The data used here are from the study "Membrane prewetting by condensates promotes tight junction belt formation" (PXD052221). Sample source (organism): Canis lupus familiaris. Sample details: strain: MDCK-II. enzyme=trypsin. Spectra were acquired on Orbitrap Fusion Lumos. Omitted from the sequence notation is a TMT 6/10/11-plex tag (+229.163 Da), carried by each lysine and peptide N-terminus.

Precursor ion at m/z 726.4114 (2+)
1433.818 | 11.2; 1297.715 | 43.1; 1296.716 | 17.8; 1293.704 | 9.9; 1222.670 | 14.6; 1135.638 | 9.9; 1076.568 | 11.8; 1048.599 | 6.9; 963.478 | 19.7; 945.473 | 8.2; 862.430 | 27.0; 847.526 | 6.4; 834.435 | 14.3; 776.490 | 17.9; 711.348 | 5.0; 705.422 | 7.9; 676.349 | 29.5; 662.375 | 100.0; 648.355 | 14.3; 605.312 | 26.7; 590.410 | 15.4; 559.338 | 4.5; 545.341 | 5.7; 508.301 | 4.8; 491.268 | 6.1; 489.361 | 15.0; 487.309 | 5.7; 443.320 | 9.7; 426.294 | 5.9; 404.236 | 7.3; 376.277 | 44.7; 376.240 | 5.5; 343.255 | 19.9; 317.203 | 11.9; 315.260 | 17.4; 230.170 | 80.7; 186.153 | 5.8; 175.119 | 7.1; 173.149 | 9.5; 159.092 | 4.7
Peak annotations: 159.092 -> imm W, 230.170 -> cleaved tag, 317.203 -> b(1), 376.240 -> a(2), 376.277 -> y(1), 404.236 -> b(2), 489.361 -> y(2), 491.268 -> b(3), 590.410 -> y(3), 605.312 -> b(4), 648.355 -> a(5), 676.349 -> b(5), 776.490 -> y(4), 834.435 -> a(6), 847.526 -> y(5), 862.430 -> b(6), 945.473 -> b(7)-H2O, 963.478 -> b(7), 1048.599 -> y(7), 1076.568 -> b(8), 1135.638 -> y(8)
Candidate sequences:
#1 SSSNAWTLK (prob. 90%)
Modified residues: only the fixed ones
Precursor mass error: -7.1 ppm
Bond coverage: 8 of 8
Measured neutral mass: 1450.808 Da
Order not fixed by the main ion series: none